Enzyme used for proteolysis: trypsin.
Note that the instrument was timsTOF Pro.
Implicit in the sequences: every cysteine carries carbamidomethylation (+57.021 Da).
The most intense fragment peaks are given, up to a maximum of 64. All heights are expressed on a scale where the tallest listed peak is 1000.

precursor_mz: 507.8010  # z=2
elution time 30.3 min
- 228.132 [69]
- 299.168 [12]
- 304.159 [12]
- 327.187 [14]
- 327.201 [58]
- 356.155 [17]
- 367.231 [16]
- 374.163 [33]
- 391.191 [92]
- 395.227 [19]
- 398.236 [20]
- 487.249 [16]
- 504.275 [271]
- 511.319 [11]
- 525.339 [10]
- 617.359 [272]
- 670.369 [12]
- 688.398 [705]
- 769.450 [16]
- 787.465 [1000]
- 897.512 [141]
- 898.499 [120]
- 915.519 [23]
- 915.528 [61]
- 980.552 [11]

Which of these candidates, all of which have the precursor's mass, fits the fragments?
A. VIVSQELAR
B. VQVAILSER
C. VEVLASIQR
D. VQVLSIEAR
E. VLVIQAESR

Choice B (VQVAILSER). Tally of matched b and y ions: 2 for A, 11 for B, 1 for C, 6 for D and 2 for E.

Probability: 99%
Ions assigned:
b2 228.13
int QVA 299.17
y2 304.16
b3 327.20
y3-NH3 374.16
y3 391.19
b4 398.24
y4-NH3 487.25
y4 504.28
b5 511.32
y5 617.36
y6 688.40
y7-H2O 769.45
y7 787.47
y8-H2O 897.51
y8-NH3 898.50
y8 915.53